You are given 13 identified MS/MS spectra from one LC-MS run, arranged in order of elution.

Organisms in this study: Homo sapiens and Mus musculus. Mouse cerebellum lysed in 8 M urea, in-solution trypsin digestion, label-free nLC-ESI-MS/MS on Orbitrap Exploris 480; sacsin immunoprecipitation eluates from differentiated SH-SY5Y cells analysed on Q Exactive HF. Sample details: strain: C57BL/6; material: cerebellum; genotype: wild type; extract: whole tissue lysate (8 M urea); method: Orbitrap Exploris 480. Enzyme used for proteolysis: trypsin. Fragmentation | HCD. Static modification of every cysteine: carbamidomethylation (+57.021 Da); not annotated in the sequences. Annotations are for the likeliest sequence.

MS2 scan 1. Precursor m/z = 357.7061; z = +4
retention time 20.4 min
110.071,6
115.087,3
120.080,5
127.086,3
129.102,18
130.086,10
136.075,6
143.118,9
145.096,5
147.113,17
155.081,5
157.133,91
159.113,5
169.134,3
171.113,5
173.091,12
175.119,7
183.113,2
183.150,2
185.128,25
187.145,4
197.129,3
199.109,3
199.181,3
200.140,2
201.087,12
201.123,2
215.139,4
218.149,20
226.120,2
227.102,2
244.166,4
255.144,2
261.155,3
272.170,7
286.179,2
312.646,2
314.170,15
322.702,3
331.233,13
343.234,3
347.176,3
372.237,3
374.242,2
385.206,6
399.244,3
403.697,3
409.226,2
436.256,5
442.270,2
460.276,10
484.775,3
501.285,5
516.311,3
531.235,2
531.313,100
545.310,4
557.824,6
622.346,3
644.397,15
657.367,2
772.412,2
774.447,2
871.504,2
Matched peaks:
157.133	a2
185.128	b2
129.102	y1-H2O
147.113	y1
314.170	b3
130.086	y1-NH3
557.824	y9++
501.285	y8++
399.244	NRK internal
622.346	y10++
343.234	y3
286.179	a3
Call: LAEIMNRKEPVK (good)

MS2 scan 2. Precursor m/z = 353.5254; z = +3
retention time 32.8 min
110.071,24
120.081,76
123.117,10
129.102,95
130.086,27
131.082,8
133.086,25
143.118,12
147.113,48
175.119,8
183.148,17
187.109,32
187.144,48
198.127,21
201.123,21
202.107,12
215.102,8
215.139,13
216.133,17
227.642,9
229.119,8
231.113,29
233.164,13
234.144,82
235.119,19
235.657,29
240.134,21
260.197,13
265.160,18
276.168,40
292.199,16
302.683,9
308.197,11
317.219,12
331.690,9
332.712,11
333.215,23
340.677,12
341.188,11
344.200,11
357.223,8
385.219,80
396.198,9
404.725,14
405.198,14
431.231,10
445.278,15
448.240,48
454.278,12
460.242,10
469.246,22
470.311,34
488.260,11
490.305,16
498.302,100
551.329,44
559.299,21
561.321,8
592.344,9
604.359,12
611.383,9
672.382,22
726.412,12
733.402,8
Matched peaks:
129.102	y1-H2O
120.081	imm F
147.113	y1
130.086	y1-NH3
110.071	imm H
672.382	y6
559.299	y5
488.260	y4
131.082	a2
Call: ASDILAFGHK (firm)

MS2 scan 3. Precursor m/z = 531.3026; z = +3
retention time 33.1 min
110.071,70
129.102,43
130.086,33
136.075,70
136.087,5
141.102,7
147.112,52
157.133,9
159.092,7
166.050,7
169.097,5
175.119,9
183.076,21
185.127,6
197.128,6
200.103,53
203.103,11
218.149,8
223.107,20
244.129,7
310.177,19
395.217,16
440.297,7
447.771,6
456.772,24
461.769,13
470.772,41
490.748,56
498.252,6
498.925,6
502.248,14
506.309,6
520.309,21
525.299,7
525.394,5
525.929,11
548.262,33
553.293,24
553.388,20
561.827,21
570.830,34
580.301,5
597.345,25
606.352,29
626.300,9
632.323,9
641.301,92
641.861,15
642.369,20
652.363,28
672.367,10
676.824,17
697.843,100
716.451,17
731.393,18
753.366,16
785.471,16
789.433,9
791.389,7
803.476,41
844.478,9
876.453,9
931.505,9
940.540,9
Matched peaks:
136.075	imm Y
110.071	imm H
147.112	y1
129.102	y1-H2O
803.476	b7
470.772	b8++
570.830	b10++
130.086	y1-NH3
606.352	b11++
652.363	y6
597.345	b11-H2O++
553.293	y5
520.309	b9++
561.827	b10-H2O++
553.388	b5
310.177	y2
731.393	y13-NH3++
716.451	b6
395.217	y7++
785.471	b7-H2O
641.861	b12++
461.769	b8-H2O++
789.433	y7
876.453	y8
940.540	b8
440.297	b4
244.129	TAA internal
525.299	p-H2O+++
Call: LRGLIYSHVTAAYK (firm)

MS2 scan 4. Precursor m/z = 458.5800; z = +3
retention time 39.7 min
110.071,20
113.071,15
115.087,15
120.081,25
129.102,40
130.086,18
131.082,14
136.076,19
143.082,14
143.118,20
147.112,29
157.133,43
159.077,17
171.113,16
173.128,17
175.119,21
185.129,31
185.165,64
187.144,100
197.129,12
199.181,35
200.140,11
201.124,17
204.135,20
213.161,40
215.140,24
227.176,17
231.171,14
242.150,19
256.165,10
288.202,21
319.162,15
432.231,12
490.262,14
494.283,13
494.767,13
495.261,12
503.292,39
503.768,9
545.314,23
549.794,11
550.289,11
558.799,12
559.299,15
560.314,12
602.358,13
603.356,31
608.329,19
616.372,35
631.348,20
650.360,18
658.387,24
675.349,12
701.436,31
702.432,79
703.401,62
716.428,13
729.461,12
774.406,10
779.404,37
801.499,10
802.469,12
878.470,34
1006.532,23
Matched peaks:
129.102	y1-H2O
503.292	y4
616.372	y5
147.112	y1
608.329	y10++
130.086	y1-NH3
201.124	y2-NH3
159.077	b2
559.299	y9++ isotope
131.082	a2
494.283	y8++
729.461	y6
558.799	y9++
550.289	y9-NH3++
549.794	y9-H2O++
200.140	y2-H2O
Call: GTVEEEIIERAK (firm)

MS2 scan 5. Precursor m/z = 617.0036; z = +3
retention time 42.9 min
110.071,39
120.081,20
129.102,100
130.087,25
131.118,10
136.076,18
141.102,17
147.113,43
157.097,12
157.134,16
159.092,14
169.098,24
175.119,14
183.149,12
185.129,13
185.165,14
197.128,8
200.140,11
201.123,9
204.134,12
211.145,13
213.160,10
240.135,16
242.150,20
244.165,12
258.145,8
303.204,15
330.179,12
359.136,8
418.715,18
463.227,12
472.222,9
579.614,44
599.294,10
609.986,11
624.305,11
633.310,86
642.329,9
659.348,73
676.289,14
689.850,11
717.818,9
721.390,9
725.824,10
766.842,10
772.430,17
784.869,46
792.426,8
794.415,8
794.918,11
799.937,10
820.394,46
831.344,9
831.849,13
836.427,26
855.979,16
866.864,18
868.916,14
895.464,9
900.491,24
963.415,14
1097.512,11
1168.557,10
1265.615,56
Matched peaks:
659.348	y6
836.427	b9
900.491	y8
772.430	y7
175.119	y1
330.179	y6++
463.227	y4
Call: TPVAPAQNGIQLPVSNSR (good)

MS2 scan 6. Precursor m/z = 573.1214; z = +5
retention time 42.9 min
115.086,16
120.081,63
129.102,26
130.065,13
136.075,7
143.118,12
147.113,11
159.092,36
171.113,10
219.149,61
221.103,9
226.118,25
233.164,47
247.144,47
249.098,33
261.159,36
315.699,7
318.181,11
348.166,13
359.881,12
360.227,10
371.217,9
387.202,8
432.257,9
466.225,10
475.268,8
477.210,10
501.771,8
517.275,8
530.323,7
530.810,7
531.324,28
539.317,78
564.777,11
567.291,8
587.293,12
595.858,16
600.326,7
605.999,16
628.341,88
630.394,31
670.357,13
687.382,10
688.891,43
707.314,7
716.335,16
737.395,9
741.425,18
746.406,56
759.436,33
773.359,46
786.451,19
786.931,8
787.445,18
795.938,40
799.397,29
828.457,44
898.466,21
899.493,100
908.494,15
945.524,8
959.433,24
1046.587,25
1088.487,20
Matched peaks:
899.493	y16-H2O++
539.317	y9++
120.081	imm F
746.406	y13++
233.164	a2
688.891	y12++
795.938	y14++
261.159	b2
129.102	y1-H2O
595.858	y10++
605.999	y16+++
908.494	y16++
359.881	y9+++
147.113	y1
318.181	FVA internal
360.227	b3
737.395	y13-H2O++
786.931	y14-H2O++
517.275	KPYQ internal
136.075	imm Y
Call: LFVAVKPYQPQVDGEIPLHRGDRVK (good)

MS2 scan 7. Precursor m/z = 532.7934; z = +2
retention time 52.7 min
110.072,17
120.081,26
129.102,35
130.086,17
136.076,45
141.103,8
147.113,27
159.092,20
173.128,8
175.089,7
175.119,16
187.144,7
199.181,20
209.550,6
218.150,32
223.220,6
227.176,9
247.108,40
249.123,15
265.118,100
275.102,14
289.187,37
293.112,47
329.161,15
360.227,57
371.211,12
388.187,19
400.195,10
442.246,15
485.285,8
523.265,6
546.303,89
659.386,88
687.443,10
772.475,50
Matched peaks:
265.118	a2
546.303	y5
659.386	y6
360.227	y4
772.475	y7
293.112	b2
136.076	imm Y
289.187	y3
129.102	y1-H2O
218.150	y2
147.113	y1
159.092	imm W
199.181	IL-CO internal
388.187	b3-H2O
130.086	y1-NH3
329.161	WAA internal
442.246	LWAA internal
275.102	b2-H2O
371.211	LWA internal
400.195	WAAA internal
227.176	IL internal
Call: EYILWAAAK (firm)

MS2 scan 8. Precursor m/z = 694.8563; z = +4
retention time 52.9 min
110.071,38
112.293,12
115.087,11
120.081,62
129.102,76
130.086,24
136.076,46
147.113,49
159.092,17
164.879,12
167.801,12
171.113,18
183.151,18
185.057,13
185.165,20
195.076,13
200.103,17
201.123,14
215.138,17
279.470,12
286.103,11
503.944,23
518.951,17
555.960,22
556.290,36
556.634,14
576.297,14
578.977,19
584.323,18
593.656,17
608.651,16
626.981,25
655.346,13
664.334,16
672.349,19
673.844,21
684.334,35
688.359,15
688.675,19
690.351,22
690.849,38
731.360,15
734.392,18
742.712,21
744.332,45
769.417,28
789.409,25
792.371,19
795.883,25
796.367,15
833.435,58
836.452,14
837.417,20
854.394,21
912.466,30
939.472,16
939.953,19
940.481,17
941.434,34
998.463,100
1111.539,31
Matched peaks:
998.463	y9
129.102	y1-H2O
120.081	imm F
833.435	b15++
147.113	y1
744.332	b7
556.290	b15+++ isotope
941.434	y8
1111.539	y10
769.417	b14++
130.086	y1-NH3
555.960	b15+++
690.351	p-H2O++++
854.394	y7
742.712	b21+++
159.092	imm W
593.656	b16+++
Call: RTENGADDRLKPLAQIGSTSDAFWK (good)

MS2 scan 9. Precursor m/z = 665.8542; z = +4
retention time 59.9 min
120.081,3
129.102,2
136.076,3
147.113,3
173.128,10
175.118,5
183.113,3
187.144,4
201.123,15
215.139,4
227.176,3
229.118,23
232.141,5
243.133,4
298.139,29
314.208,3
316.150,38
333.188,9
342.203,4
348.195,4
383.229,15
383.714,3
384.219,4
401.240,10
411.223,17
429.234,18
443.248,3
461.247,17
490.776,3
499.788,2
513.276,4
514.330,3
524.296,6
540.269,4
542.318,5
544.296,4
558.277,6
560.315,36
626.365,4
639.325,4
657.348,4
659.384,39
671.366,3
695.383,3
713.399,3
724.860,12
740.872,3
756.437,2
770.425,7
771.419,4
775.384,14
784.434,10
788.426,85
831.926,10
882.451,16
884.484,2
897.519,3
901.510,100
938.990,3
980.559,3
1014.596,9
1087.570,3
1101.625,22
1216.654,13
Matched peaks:
882.451	y15++
775.384	y13++
724.860	y12++
831.926	y14++
784.434	b8
175.118	y1
513.276	b5
626.365	b6
348.195	b7-H2O++
938.990	y16++
695.383	b7-H2O
120.081	imm F
980.559	b10-H2O
713.399	b7
897.519	b9
383.714	b8-H2O++
490.776	b10-H2O++
499.788	b10++
756.437	a8
Call: RADIGISALTITPDRENVVDFTTR (good)
Likely interfering peptide: IDSILEVVQTGR [z=2] - b2 229.118, y2 232.141, b3 316.150, y3 333.188, b4 429.234, y4 461.247, b5 542.318, y5 560.315, y6 659.384, b6 671.366, b7 770.425, y7 788.426, y8 901.510, y9 1014.596, y10 1101.625, y11 1216.654

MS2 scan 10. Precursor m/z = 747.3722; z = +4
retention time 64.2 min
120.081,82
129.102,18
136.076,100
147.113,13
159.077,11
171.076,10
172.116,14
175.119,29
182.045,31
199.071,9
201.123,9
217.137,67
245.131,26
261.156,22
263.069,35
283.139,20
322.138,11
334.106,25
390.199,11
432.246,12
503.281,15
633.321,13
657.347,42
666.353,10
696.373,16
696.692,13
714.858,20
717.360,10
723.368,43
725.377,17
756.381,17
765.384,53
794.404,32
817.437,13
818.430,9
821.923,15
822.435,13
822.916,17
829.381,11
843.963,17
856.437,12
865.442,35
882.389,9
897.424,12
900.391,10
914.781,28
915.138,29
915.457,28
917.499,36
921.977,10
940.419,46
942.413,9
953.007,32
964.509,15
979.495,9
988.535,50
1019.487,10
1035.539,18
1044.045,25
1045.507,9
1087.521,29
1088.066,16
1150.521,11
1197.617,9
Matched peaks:
136.076	imm Y
120.081	imm F
217.137	a2
765.384	y14++
657.347	y12++
865.442	y16++
175.119	y1
914.781	y26+++
245.131	b2
1044.045	y19++
714.858	y13++
1035.539	y19-NH3++
725.377	y20+++
756.381	y14-H2O++
696.373	y19+++
821.923	y15++
856.437	y16-H2O++
159.077	AS internal
900.391	b9
921.977	y17++
201.123	LS internal
882.389	b9-H2O
1197.617	y22++
Call: MLSGGFGYSPFLSITDGNMPATRPASRR (good)

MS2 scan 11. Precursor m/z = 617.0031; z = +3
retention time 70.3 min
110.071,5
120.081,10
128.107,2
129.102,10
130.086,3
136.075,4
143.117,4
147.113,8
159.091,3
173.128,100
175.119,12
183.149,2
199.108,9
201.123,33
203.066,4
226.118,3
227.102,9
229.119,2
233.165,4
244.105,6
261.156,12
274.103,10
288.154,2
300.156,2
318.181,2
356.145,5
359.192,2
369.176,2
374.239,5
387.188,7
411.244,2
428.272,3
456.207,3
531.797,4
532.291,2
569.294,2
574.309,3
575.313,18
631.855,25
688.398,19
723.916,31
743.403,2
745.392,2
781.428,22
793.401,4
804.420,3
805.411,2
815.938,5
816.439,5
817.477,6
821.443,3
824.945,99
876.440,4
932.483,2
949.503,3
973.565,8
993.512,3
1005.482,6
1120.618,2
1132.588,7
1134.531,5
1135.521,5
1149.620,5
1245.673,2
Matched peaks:
173.128	a2
824.945	y14++
201.123	b2
723.916	y12++
631.855	y10++
781.428	y13++
688.398	y11++
575.313	y9++
175.119	y1
274.103	SDA internal
387.188	LSDA internal
1132.588	y9-NH3
1149.620	y9
816.439	y14-NH3++
815.938	y14-H2O++
136.075	imm Y
531.797	y8++
203.066	SD internal
804.420	y6-NH3
574.309	y4-NH3
456.207	b5-H2O
949.503	y7
428.272	y3
821.443	y6
932.483	y7-NH3
411.244	y3-NH3
1245.673	y10-NH3
569.294	b6-H2O
288.154	b3
300.156	DAL internal
Call: SLSDALISLQMVYPRR (firm)

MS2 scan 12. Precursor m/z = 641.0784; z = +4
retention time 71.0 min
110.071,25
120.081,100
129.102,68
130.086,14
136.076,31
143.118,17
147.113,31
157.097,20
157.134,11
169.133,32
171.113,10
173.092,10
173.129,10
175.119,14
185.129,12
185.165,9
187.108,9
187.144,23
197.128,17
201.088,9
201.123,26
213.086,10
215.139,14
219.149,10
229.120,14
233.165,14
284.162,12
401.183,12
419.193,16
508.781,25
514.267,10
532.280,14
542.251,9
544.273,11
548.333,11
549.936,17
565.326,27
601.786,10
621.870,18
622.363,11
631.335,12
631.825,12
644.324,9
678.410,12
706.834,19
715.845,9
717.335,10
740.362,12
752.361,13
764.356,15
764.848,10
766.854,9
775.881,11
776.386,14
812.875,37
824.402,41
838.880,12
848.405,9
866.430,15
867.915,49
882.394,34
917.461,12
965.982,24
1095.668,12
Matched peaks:
120.081	imm F
129.102	y1-H2O
867.915	y16++
824.402	y15++
147.113	y1
965.982	y18++
549.936	y15+++
419.193	b4
130.086	y1-NH3
776.386	y14++ isotope
532.280	b5
752.361	y7
631.335	b6
740.362	y13++
401.183	b4-H2O
284.162	PVS internal
917.461	y17++
775.881	y14++
173.092	a2
514.267	b5-H2O
201.088	b2
644.324	y18+++
Call: EAFAIVPVSPAEVRDLDFANDASK (good)

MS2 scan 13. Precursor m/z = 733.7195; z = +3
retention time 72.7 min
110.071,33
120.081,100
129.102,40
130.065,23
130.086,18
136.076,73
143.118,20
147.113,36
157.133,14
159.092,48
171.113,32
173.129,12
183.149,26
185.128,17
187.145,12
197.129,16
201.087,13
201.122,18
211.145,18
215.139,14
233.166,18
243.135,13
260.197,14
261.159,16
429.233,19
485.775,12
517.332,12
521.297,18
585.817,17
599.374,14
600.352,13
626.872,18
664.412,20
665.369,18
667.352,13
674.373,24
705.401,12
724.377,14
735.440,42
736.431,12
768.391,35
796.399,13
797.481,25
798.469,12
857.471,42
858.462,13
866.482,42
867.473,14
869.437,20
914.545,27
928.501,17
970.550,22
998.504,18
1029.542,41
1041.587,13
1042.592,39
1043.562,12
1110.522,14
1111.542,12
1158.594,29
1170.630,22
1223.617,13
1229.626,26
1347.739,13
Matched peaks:
120.081	imm F
136.076	imm Y
159.092	imm W
735.440	y7
866.482	y8
857.471	b7
1029.542	y9
129.102	y1-H2O
147.113	y1
768.391	b13++
1158.594	y10
1229.626	y11
1170.630	b10
970.550	b8
664.412	y6
429.233	b7++
521.297	b9++
201.122	TV internal
130.086	y1-NH3
185.128	AL internal
585.817	b10++
260.197	y2
157.133	AL-CO internal
667.352	b11++
201.087	AE internal
1041.587	b9
600.352	b5
485.775	b8++
173.129	TV-CO internal
517.332	y5
187.145	y3++
Call: KRTVDWALAEYMAFGSLLK (good)